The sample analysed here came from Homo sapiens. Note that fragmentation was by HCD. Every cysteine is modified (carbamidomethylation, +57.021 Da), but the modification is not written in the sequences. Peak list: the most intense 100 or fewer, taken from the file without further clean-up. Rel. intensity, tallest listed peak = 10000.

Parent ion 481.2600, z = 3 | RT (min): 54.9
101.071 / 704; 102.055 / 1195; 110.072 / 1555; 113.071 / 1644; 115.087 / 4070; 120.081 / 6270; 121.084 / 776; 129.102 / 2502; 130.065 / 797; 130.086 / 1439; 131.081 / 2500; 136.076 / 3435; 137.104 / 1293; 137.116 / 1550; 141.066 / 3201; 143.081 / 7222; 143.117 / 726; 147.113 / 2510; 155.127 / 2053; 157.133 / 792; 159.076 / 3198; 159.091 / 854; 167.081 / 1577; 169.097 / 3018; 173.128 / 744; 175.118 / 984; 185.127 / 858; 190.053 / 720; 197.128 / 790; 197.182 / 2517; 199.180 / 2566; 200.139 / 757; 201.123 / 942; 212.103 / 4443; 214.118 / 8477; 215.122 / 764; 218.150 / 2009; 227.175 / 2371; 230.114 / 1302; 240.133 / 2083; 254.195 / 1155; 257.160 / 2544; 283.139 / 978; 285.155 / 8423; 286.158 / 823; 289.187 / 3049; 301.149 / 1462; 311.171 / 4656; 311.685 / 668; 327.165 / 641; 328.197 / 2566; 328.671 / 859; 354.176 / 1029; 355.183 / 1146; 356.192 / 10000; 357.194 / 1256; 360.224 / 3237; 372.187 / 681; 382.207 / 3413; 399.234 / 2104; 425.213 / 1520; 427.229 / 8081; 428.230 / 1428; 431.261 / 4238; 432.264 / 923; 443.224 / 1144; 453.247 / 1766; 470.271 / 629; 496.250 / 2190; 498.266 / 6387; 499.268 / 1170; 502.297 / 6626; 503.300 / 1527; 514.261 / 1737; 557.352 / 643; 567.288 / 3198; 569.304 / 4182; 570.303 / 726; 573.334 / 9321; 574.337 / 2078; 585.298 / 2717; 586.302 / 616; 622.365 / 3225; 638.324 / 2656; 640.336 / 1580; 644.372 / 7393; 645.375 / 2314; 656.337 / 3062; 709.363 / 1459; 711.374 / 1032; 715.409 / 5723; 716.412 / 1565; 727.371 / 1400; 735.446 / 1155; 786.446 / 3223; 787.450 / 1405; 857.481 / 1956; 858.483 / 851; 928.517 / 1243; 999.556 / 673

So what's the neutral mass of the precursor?
1440.758 Da, where the mass equals 3 times (m/z − 1.00728).

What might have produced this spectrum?
1. [+43.0058]-PGTKGTAAAAAAAAAAK, probability 85%

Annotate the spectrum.
a1 at 113.071, y1-H2O at 129.102, y1-NH3 at 130.086, b1 at 141.066, y1 at 147.113, y2-H2O at 200.139, y2-NH3 at 201.123, int(GTA-H2O) at 212.103, b4^2 at 214.118, y2 at 218.150, int(GTA) at 230.114, int(AAAA) at 285.155, int(AAAA)+i at 286.158, y3 at 289.187, int(GTAA) at 301.149, b7^2 at 328.671, b8-H2O^2 at 355.183, y4 at 360.224, a4 at 399.234, b4 at 427.229, b4+i at 428.230, y5 at 431.261, y5+i at 432.264, y6 at 502.297, y6+i at 503.300, b6-H2O at 567.288, y7 at 573.334, y7+i at 574.337, b6 at 585.298, b6+i at 586.302, b7-H2O at 638.324, y8 at 644.372, y8+i at 645.375, b7 at 656.337, b8-H2O at 709.363, y9 at 715.409, y9+i at 716.412, b8 at 727.371, y10 at 786.446, y10+i at 787.450, y11 at 857.481, y11+i at 858.483

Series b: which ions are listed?
b1, b4, b6, b7 and b8.

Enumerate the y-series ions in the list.
y1, y2, y3, y4, y5, y6, y7, y8, y9, y10 and y11.

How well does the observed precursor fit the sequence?
The m/z calculates to 481.2634, so the error is -7.1 ppm.

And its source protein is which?
Large ribosomal subunit protein eL14 (RPL14, P50914), residues 144 to 160.